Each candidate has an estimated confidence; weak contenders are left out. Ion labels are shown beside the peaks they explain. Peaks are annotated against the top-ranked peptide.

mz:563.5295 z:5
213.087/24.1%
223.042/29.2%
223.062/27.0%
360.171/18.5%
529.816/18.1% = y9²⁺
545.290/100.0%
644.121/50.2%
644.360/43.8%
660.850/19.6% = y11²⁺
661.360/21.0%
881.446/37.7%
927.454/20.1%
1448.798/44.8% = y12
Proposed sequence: IKPVRPLAIETFKDFPEIGRFALR 60%
Precursor neutral mass: 2812.611 Da

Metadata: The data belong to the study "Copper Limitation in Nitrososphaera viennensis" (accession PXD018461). Species sampled: Nitrososphaera viennensis EN76. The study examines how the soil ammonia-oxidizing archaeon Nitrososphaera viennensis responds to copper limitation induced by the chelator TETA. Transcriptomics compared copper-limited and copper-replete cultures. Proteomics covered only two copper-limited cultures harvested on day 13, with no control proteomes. Experimental condition: strain: EN76; material: cells; treatment: copper limitation (TETA chelator); time: 13 days; extract: TRIzol protein extract. Digestion: trypsin. The experiment used Q Exactive Plus as its mass spectrometer. Processing: isotope clusters collapsed and converted to charge 1; other peaks left as measured.